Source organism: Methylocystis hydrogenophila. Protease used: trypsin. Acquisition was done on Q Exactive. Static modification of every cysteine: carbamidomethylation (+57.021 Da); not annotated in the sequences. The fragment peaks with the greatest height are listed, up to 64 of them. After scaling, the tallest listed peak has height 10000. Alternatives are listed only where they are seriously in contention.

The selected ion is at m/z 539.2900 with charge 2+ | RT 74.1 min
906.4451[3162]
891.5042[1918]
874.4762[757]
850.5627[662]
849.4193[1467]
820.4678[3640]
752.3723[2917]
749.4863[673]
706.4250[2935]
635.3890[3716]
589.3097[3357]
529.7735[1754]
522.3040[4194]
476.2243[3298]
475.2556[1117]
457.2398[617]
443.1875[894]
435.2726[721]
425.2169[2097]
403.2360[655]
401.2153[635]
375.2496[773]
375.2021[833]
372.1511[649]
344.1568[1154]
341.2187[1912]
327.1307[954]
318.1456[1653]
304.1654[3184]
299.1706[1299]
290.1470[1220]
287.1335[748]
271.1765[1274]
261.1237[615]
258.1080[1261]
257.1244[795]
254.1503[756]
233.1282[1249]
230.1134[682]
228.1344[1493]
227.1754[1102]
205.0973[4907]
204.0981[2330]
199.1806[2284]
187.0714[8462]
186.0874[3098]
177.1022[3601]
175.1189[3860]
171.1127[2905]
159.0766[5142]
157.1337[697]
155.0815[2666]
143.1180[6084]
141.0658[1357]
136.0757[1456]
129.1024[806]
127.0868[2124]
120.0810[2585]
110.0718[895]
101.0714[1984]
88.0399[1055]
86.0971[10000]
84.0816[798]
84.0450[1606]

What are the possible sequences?
- DAANALSFIR (confidence 99%)

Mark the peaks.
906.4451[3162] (?)
891.5042[1918] (y8)
874.4762[757] (y8-17)
850.5627[662] (?)
849.4193[1467] (?)
820.4678[3640] (y7)
752.3723[2917] (?)
749.4863[673] (?)
706.4250[2935] (y6)
635.3890[3716] (y5)
589.3097[3357] (?)
529.7735[1754] (?)
522.3040[4194] (y4)
476.2243[3298] (?)
475.2556[1117] (?)
457.2398[617] (?)
443.1875[894] (b5)
435.2726[721] (y3)
425.2169[2097] (?)
403.2360[655] (?)
401.2153[635] (?)
375.2496[773] (?)
375.2021[833] (?)
372.1511[649] (b4)
344.1568[1154] (a4)
341.2187[1912] (?)
327.1307[954] (?)
318.1456[1653] (?)
304.1654[3184] (?)
299.1706[1299] (int(NAL))
290.1470[1220] (?)
287.1335[748] (?)
271.1765[1274] (y2-17)
261.1237[615] (?)
258.1080[1261] (b3)
257.1244[795] (int(AAN))
254.1503[756] (?)
233.1282[1249] (?)
230.1134[682] (a3)
228.1344[1493] (?)
227.1754[1102] (?)
205.0973[4907] (?)
204.0981[2330] (?)
199.1806[2284] (?)
187.0714[8462] (b2)
186.0874[3098] (?)
177.1022[3601] (?)
175.1189[3860] (y1)
171.1127[2905] (?)
159.0766[5142] (a2)
157.1337[697] (?)
155.0815[2666] (?)
143.1180[6084] (?)
141.0658[1357] (?)
136.0757[1456] (?)
129.1024[806] (?)
127.0868[2124] (?)
120.0810[2585] (Imm-F)
110.0718[895] (?)
101.0714[1984] (?)
88.0399[1055] (a1)
86.0971[10000] (Imm-L/I)
84.0816[798] (?)
84.0450[1606] (?)

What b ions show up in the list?
b2, b3, b4 and b5.

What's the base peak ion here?
The peak at m/z 86.0971 is Imm-L/I: the immonium ion of leucine or isoleucine.